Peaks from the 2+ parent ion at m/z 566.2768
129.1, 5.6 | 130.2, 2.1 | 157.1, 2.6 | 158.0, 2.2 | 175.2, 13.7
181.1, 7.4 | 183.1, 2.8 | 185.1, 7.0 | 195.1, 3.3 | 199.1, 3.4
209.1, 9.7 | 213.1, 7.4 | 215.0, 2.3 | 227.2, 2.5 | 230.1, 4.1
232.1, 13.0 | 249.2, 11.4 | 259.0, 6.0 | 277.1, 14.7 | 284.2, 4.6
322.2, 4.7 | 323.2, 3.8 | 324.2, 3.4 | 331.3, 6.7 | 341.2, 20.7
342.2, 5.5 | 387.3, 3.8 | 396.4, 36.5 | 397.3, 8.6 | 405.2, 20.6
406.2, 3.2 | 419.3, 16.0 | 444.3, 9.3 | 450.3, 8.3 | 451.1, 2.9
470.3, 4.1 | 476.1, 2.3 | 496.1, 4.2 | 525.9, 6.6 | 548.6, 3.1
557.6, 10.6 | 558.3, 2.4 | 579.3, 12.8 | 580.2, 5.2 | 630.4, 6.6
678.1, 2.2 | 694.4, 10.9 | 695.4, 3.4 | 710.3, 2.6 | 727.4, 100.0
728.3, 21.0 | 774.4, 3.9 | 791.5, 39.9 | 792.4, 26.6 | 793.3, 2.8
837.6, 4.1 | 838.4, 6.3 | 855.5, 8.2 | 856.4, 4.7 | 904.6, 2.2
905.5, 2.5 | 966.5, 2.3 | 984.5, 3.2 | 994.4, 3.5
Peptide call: M(ox)EQPGELVGR 99%
Modifications: oxidation on M1
Chemical formula: C46H78N14O17S
Calculated mass: 1130.5390 Da
Precursor mass error: +0.0 ppm
Matched intensity: 48%
Bonds covered: 8 of 9
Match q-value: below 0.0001
Neutral mass: 1130.539 Da
Order not shown by the fragments: G5-E6
Ion assignments:
- 157.1: y1-18
- 175.2: y1
- 215.0: y2-17
- 232.1: y2
- 249.2: a2
- 259.0: b2-18
- 277.1: b2
- 331.3: y3
- 405.2: b3
- 406.2: b3 iso1
- 419.3: y8-18^2+
- 444.3: y4
- 557.6: precursor-18^2+
- 630.4: y6
- 727.4: y7
- 728.3: y7 iso1
- 838.4: y8-17
- 855.5: y8
- 856.4: y8 iso1
- 966.5: y9-18
- 984.5: y9

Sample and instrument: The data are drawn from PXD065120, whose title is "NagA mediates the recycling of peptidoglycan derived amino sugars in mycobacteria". organism=Mycolicibacterium smegmatis. Sample conditions: material: whole cells; medium: Middlebrook 7H9; time: mid-exponential phase (OD600 0.8); genotype: nagA deletion mutant. The digestion used trypsin. The peptides were measured on Orbitrap Fusion. Expect fragment mass errors of up to 0.5 m/z.